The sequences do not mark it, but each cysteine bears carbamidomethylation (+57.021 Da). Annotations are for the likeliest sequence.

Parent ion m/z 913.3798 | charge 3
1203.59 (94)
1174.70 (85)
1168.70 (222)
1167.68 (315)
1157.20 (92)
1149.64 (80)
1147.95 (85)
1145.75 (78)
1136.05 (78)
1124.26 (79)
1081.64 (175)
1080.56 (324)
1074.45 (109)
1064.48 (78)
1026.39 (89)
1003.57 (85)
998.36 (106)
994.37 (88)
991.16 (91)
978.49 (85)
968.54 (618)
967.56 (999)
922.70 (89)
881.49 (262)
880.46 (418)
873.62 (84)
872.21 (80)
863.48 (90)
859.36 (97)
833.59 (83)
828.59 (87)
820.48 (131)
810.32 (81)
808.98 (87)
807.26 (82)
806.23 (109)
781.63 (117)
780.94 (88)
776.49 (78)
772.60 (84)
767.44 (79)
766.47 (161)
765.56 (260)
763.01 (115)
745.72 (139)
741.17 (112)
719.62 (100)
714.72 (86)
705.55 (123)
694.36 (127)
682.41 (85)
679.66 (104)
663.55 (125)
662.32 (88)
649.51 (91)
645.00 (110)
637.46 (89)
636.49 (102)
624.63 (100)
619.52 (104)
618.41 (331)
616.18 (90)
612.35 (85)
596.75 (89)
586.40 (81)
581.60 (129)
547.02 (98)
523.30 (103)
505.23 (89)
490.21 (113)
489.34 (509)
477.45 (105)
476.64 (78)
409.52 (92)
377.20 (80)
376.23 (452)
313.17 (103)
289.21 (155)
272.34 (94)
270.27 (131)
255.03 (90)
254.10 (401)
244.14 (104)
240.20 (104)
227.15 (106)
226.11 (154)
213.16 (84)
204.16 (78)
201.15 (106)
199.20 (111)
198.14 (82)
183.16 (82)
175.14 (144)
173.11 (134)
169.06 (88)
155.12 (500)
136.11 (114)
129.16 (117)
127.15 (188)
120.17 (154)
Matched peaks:
m/z 120.17: imm. F
m/z 127.15: a2
m/z 155.12: b2
m/z 175.14: y1
m/z 254.10: b3
m/z 289.21: y2
m/z 376.23: y3
m/z 377.20: y3 13C
m/z 489.34: y4
m/z 490.21: y4 13C
m/z 505.23: b6-H2O
m/z 523.30: b6
m/z 618.41: y5
m/z 619.52: y5 13C
m/z 682.41: b13++
m/z 765.56: y6
m/z 766.47: y6 13C
m/z 780.94: b15-H3PO4++
m/z 810.32: y13++
m/z 863.48: y7-NH3
m/z 880.46: y7
m/z 881.49: y7 13C
m/z 967.56: y8
m/z 1080.56: y9
m/z 1081.64: y9 13C
m/z 1145.75: y20-H3PO4++
m/z 1149.64: y10-H3PO4
Candidate peptides:
1. GPVPGDLS[+79.9663]QTSEDQS[+79.9663]LSDFEISNR (very low)
2. GPVPGDLSQTS[+79.9663]EDQS[+79.9663]LSDFEISNR (very low)
3. GPVPGDLS[+79.9663]QTS[+79.9663]EDQSLSDFEISNR (very low)
4. GPVPGDLSQT[+79.9663]SEDQS[+79.9663]LSDFEISNR (very low)

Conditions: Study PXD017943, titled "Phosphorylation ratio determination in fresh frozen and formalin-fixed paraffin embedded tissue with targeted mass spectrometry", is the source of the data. Organism: Homo sapiens. The sample: material: formalin-fixed paraffin-embedded brain tissue; clinical group: glioblastoma multiforme. Acquisition was done on Orbitrap Fusion Lumos. Fragments were measured at unit resolution, so match them within 0.5 m/z.